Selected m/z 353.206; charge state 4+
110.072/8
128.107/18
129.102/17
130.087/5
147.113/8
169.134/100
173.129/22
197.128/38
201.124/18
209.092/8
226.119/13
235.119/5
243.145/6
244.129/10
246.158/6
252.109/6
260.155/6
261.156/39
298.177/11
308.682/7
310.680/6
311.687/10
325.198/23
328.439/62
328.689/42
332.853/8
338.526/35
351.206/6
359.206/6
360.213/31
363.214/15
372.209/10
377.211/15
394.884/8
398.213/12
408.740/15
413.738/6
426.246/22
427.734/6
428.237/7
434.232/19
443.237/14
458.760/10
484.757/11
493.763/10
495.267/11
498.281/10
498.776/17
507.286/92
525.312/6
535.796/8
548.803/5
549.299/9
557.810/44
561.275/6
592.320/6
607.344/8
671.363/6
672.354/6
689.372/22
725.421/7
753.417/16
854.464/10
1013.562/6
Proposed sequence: VPVTPARPPPHNK [secure]
PTMs: none
Molecular formula: C64H104N20O16
Calculated monoisotopic mass: 1408.7939 Da
Explained intensity: 69%
Source protein: Cell division cycle-associated protein 3 (CDCA3, Q99618)
Organism: Homo sapiens
Measured neutral mass: 1408.795 Da
Peak assignments: 110.07 H immonium, 129.10 y1-H2O, 130.09 y1-NH3, 147.11 y1, 169.13 a2, 173.13 int VT-CO, 197.13 b2, 201.12 int VT, 235.12 int PH, 243.15 y2-H2O, 244.13 y2-NH3, 252.11 int HN, 261.16 y2, 298.18 int PVT, 325.20 int PAR, 328.44 y12++++, 328.69 y12++++ isotope, 338.53 y9+++, 372.21 y10+++, 398.21 y3, 426.25 int TPAR, 458.76 y8++, 495.27 y4, 498.78 y9-NH3++, 507.29 y9++, 548.80 y10-H2O++, 549.30 y10-NH3++, 557.81 y10++, 592.32 y5, 607.34 y11++, 689.37 y6, 1013.56 y9

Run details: The sample was obtained from Homo sapiens. The spectra were recorded with HCD fragmentation.